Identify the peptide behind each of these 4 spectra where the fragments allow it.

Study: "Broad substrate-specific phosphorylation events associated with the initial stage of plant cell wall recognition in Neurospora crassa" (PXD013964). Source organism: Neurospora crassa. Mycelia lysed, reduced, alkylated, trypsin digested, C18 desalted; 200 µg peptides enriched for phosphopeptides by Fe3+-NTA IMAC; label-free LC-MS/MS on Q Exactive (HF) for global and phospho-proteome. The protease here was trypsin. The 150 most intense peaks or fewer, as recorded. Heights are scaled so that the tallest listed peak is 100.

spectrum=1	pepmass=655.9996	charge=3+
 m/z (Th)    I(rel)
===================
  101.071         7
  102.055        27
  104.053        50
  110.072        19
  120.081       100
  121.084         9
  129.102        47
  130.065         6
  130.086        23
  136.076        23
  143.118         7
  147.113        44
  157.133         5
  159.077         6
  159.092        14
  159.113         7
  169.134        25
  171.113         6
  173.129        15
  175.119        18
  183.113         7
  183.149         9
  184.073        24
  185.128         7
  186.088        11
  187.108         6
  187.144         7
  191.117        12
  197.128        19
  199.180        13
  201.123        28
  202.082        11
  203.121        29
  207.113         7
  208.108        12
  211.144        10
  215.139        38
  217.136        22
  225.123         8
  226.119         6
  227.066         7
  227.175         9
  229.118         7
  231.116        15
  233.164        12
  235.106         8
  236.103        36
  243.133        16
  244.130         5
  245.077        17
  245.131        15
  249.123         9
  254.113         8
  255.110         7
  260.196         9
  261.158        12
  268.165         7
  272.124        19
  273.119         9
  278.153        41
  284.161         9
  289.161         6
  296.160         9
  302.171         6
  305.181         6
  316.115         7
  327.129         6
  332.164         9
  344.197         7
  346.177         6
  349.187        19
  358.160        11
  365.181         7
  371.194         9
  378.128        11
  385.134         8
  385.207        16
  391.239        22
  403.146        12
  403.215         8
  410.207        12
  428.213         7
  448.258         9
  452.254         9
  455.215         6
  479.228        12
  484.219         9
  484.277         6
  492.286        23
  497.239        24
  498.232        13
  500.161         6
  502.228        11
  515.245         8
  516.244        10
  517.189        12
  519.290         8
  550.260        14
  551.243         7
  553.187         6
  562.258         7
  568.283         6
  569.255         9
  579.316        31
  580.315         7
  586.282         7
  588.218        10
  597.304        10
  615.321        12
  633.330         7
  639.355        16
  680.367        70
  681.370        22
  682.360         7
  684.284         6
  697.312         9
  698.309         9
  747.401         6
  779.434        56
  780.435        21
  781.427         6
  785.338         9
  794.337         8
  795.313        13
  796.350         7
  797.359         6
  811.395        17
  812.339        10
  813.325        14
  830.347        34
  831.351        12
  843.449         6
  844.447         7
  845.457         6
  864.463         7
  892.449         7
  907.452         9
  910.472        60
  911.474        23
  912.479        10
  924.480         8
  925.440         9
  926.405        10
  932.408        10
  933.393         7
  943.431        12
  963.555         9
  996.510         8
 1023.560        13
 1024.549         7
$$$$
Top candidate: ELANSAEDIIMVTSTIMK (near certain, 99%)
Fragment matches: 102.055 -> a1+ | 104.053 -> imm. M | 129.102 -> y1-H2O+ | 130.086 -> y1-NH3+ | 147.113 -> y1+ | 215.139 -> a2+ | 225.123 -> b2-H2O+ | 243.133 -> b2+ | 255.110 -> int ANS-H2O | 273.119 -> int ANS | 278.153 -> y2+ | 284.161 -> int STI-H2O | 296.160 -> b3-H2O+ | 302.171 -> int STI | 316.115 -> int AED | 332.164 -> int MVT | 344.197 -> int IMV | 346.177 -> int TIM | 358.160 -> int EDI | 391.239 -> y3+ | 403.146 -> int SAED | 403.215 -> int TSTI | 410.207 -> b4-H2O+ | 428.213 -> b4+ | 492.286 -> y4+ | 497.239 -> b5-H2O+ | 515.245 -> b5+ | 568.283 -> b6-H2O+ | 569.255 -> b6-NH3+ | 579.316 -> y5+ | 580.315 -> y5+ isotope | 586.282 -> b6+ | 680.367 -> y6+ | 681.370 -> y6+ isotope | 697.312 -> b7-H2O+ | 779.434 -> y7+ | 780.435 -> y7+ isotope | 812.339 -> b8-H2O+ | 813.325 -> b8-NH3+ | 830.347 -> b8+ | 831.351 -> b8+ isotope | 892.449 -> y8-H2O+ | 910.472 -> y8+ | 911.474 -> y8+ isotope | 912.479 -> y8+ 2nd isotope | 925.440 -> b9-H2O+ | 926.405 -> b9-NH3+ | 943.431 -> b9+ | 1023.560 -> y9+

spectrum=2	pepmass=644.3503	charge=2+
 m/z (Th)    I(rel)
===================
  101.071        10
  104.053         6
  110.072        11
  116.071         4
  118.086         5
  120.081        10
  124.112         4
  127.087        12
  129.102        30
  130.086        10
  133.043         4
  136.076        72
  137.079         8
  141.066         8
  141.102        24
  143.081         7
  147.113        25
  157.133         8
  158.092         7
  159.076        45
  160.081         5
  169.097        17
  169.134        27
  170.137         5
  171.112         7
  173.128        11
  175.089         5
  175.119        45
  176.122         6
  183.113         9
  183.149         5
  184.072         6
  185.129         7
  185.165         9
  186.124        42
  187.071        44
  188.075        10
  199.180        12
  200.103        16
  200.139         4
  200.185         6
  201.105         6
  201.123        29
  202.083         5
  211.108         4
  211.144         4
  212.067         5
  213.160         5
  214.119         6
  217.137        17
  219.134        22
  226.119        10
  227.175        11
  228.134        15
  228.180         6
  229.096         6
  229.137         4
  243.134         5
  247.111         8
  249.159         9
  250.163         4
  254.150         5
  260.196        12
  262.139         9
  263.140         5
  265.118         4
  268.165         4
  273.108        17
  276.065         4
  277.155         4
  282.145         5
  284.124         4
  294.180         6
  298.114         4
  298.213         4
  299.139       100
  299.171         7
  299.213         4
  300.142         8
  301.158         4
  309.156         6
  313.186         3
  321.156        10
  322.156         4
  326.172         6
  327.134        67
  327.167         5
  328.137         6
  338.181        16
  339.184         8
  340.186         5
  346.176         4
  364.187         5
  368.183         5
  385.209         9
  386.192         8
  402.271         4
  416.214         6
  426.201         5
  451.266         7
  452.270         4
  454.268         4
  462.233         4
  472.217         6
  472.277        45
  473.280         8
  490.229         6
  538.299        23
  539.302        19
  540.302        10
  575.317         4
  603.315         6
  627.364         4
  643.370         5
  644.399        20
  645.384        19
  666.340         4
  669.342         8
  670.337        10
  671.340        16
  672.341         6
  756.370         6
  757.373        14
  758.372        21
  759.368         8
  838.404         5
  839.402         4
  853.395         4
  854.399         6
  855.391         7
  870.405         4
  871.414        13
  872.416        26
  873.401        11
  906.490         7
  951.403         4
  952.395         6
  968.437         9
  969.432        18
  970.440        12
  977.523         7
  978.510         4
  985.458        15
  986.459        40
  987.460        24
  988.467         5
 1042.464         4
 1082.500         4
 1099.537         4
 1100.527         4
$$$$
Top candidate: NVPAGTYIPLDK (near certain, 99%)
Fragment matches: 129.102 -> y1-H2O+ | 130.086 -> y1-NH3+ | 136.076 -> imm. Y | 137.079 -> imm. Y isotope | 147.113 -> y1+ | 186.124 -> a2+ | 214.119 -> b2+ | 262.139 -> y2+ | 454.268 -> y4-H2O+ | 472.277 -> y4+ | 473.280 -> y4+ isotope | 906.490 -> y8+ | 977.523 -> y9+

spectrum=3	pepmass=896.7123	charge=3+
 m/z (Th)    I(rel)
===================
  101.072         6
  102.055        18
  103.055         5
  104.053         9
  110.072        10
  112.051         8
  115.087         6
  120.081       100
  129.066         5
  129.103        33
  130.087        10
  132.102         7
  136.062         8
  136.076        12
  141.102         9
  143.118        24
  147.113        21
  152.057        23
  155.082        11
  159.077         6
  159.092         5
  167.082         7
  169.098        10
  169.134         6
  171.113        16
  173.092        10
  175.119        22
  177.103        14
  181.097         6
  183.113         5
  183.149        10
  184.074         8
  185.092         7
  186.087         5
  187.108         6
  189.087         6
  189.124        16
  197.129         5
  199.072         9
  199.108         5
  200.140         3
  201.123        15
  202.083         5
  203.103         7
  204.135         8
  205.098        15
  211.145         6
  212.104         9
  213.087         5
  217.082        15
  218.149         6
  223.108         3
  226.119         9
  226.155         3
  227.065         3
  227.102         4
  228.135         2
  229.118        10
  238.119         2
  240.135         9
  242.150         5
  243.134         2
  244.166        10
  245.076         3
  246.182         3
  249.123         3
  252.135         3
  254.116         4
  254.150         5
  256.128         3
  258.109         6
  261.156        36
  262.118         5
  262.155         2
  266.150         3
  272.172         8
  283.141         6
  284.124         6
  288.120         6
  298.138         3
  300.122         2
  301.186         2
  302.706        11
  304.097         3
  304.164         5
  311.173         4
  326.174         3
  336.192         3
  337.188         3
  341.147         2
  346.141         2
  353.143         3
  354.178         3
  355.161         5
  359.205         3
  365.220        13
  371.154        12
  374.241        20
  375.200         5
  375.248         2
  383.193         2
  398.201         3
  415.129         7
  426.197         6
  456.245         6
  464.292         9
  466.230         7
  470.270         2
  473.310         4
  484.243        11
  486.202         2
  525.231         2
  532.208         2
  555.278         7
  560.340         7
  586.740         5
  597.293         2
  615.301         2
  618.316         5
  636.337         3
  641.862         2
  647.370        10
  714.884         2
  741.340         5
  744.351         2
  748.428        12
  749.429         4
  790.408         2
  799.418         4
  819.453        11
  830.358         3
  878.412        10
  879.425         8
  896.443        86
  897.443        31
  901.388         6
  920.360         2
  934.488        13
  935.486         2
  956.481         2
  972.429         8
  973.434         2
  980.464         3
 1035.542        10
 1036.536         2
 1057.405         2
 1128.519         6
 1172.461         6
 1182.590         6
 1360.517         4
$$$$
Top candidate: ATES[Phospho]IAGES[Phospho]VANSEFTDATSSVIGGK (toss-up, 45%); else ATES[Phospho]IAGESVANS[Phospho]EFTDATSSVIGGK (long shot, 35%); else ATESIAGES[Phospho]VANS[Phospho]EFTDATSSVIGGK (long shot, 10%)
Same sequence; the site is what is uncertain.
Fragment matches, assuming the first: 102.055 -> imm. E | 120.081 -> imm. F | 129.103 -> y1-H2O+ | 130.087 -> y1-NH3+ | 147.113 -> y1+ | 155.082 -> b2-H2O+ | 173.092 -> b2+ | 187.108 -> y2-NH3+ | 204.135 -> y2+ | 228.135 -> int IGG | 242.150 -> int IAG | 258.109 -> int AGE | 261.156 -> y3+ | 284.124 -> b3-H2O+ | 288.120 -> int TDA | 371.154 -> b4-H3PO4+ | 374.241 -> y4+ | 375.248 -> y4+ isotope | 473.310 -> y5+ | 484.243 -> b5-H3PO4+ | 555.278 -> b6-H3PO4+ | 560.340 -> y6+ | 647.370 -> y7+ | 741.340 -> b8-H3PO4+ | 748.428 -> y8+ | 749.429 -> y8+ isotope | 819.453 -> y9+ | 934.488 -> y10+ | 935.486 -> y10+ isotope | 1035.542 -> y11+ | 1182.590 -> y12+

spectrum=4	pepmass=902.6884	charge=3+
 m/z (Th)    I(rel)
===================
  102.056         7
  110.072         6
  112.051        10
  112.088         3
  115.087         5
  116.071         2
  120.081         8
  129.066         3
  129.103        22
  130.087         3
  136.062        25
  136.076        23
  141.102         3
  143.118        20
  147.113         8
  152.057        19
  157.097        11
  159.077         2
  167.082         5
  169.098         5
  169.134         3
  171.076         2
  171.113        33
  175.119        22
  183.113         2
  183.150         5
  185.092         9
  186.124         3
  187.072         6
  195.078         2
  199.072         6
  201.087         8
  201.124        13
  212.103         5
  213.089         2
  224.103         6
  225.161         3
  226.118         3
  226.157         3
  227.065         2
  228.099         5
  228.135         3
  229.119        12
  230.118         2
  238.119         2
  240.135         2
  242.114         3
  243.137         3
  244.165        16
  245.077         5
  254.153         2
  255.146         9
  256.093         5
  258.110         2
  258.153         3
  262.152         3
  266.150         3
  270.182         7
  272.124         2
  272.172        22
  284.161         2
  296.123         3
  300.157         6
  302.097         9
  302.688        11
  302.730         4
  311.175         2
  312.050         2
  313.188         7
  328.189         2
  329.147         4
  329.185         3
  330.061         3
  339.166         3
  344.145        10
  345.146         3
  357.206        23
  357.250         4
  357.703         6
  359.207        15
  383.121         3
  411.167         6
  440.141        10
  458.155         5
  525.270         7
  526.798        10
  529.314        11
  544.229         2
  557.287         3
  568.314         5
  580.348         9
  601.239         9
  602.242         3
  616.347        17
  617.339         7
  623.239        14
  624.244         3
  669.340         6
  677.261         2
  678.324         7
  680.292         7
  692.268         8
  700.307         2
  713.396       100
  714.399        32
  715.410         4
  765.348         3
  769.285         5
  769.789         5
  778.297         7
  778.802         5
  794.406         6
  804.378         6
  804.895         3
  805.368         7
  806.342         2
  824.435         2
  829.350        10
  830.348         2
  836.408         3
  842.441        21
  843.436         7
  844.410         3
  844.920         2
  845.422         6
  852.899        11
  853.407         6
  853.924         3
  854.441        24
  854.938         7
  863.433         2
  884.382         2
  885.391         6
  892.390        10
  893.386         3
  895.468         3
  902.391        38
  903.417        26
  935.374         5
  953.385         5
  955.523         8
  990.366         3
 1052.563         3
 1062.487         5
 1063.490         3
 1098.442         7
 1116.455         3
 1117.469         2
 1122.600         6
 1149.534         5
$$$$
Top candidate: KGSEYDGSEYGS[Phospho]ES[Phospho]DLEPSGLSPR (very likely, 90%)
Fragment matches: 102.056 -> imm. E | 112.088 -> imm. R-NH3 | 136.076 -> imm. Y | 169.098 -> b2-NH3+ | 175.119 -> y1+ | 186.124 -> b2+ | 224.103 -> int PSG-H2O | 228.135 -> y4-NH3++ | 242.114 -> int PSG | 255.146 -> b3-H2O+ | 272.172 -> y2+ | 300.157 -> y6-NH3++ | 357.206 -> y7++ | 359.207 -> y3+ | 529.314 -> y5+ | 616.347 -> y6+ | 680.292 -> b6+ | 713.396 -> y7+ | 714.399 -> y7+ isotope | 806.342 -> b8-H2O+ | 824.435 -> y8-H2O+ | 842.441 -> y8+ | 935.374 -> b9-H2O+ | 953.385 -> b9+ | 955.523 -> y9+ | 1052.563 -> y10-H2O+ | 1098.442 -> b10-H2O+ | 1116.455 -> b10+